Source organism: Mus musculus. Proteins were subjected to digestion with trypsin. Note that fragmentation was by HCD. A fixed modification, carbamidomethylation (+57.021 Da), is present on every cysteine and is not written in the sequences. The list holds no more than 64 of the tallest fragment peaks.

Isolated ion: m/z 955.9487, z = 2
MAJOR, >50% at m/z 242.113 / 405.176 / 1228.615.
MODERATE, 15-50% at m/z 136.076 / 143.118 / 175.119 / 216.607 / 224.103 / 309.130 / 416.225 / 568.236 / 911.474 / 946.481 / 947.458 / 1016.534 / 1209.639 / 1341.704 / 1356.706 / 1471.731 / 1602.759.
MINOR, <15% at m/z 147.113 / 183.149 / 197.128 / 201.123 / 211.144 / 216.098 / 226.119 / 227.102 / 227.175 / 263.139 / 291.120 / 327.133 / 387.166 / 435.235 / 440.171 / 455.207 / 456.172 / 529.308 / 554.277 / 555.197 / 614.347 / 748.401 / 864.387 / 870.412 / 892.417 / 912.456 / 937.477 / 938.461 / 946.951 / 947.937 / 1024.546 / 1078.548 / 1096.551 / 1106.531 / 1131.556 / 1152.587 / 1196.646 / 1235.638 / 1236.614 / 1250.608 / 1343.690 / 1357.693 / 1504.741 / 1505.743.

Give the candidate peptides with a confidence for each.
GNHMDFGQLYQFLNAR, 0.99

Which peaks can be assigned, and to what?
136.076 = imm(Y); 175.119 = y(1); 291.120 = b(3)-H2O; 309.130 = b(3); 440.171 = b(4); 555.197 = b(5); 748.401 = y(6); 870.412 = y(14)²⁺; 911.474 = y(7); 946.951 = parent-H2O²⁺; 947.458 = parent-H2O²⁺ iso1; 1024.546 = y(8); 1209.639 = y(10); 1356.706 = y(11); 1471.731 = y(12); 1602.759 = y(13)